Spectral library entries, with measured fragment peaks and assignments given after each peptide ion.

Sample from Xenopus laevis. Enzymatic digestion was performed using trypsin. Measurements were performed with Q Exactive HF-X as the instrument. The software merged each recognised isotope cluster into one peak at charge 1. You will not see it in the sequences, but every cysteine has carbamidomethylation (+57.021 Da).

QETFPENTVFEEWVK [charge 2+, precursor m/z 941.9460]
120.081 452 immonium F
125.493 61
129.102 232 y1-18
147.113 195 y1
159.092 140 immonium W
174.160 159
221.129 126
227.104 173 internal PE
230.114 177 a2
240.098 70 b2-18
258.108 236 b2
301.643 520
323.135 66
327.144 228
330.166 106
341.146 474 b3-18
342.129 187 b3-17
359.156 257 b3
385.147 483
432.260 102 y3
488.213 87 b4-18
541.262 65 internal PENTV
554.281 175
561.302 167 y4
588.324 63
600.345 72
689.332 104 y11(2+)
808.225 70
822.387 62
837.413 168 y6
861.433 67
933.445 72
946.411 70
1001.484 185
1037.533 68 y8
1130.524 312
1151.577 138 y9
1229.597 238
1377.667 999 y11
1625.789 70 y13
Estimated probability: 99%

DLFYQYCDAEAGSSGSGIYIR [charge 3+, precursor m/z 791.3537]
101.071 151 immonium Q
102.055 126 immonium E
120.081 999 immonium F
129.102 354
133.043 133 immonium C(cam)
136.076 340 immonium Y
174.160 199
175.119 302 y1
183.150 118
201.087 122 internal AE
201.123 487 a2
204.087 180
228.134 125
229.119 525 b2
301.639 846
324.100 129 internal YC
327.144 202
357.175 106
376.186 364 b3
411.165 224
451.267 258 y3
466.229 114
536.284 331
621.372 216 y5
627.277 118
645.293 334
655.273 210
673.285 256
691.296 583
701.279 111
708.403 188 y6
719.289 255
720.296 603
765.426 688 y7
843.384 156
852.456 395 y8
939.488 256 y9
963.453 385
996.512 642 y10
1067.549 331 y11
Estimated probability: 99%

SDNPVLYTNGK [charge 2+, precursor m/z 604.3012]
110.071 221
120.081 152
129.102 411 y1-18
130.086 114 y1-17
136.076 999 immonium Y
147.113 322 y1
153.102 170
157.061 123
169.133 366 internal PV-28
175.071 161 a2
175.119 122
181.097 122
183.113 104
197.129 277 internal PV
201.123 212
203.066 382 b2
204.134 111 y2
215.139 104
230.077 112 internal DN
249.159 253 internal LY-28
277.154 92 internal LY
299.138 97
301.638 373
310.211 112 internal PVL
317.108 95 b3
318.176 223 y3
347.228 158
393.057 258
419.225 420 y4
473.281 150
486.245 280
582.287 658 y5
695.372 924 y6
794.440 271 y7
804.383 116
891.494 933 y8
932.445 217
978.474 187
1093.499 286
1131.532 105
Estimated probability: 99%

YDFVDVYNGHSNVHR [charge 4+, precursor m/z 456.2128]
110.071 115 immonium H
120.081 378 immonium F
129.102 380
136.076 850 immonium Y
147.113 119
169.134 282
175.119 141 y1
187.108 70 internal VD-28
197.129 186
201.123 51
207.113 99
215.103 53 internal VD
219.149 87
233.092 70
235.108 145 internal DF-28
251.103 77 a2
260.197 277
263.103 57 internal DF
279.098 98 b2
312.178 53 y2
362.171 58 internal DFV
406.241 261
426.167 73 b3
525.289 53 y4
551.282 79
552.285 192
612.321 220 y5
617.369 50
713.419 153
714.421 999
749.378 140 y6
806.402 172 y7
811.474 72
812.477 380
840.497 57
920.444 193 y8
1066.482 54 y9-17
1083.508 179 y9
1182.575 59 y10
1297.604 71 y11
Estimated probability: 99%

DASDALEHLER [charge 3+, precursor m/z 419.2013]
102.055 174 immonium E
110.072 180 immonium H
120.081 928
129.102 681
130.086 152
133.086 101
136.076 155
141.066 155
142.098 84
147.113 217
149.023 373
157.061 106
157.134 100
159.077 999 a2
169.061 80 b2-18
170.093 112
175.119 221 y1
177.102 136
187.071 321 b2
189.087 93
197.128 105
203.066 222 internal SD
213.934 126
235.108 119
246.128 161
274.104 271 b3
275.208 180
276.170 84
333.172 83 y5-18(2+)
389.149 94
402.243 99
417.246 208 y3
491.754 89 y8(2+)
554.304 669 y4
680.363 90
683.347 530 y5
721.374 87
796.432 350 y6
867.468 343 y7
1069.526 127 y9
Estimated probability: 99%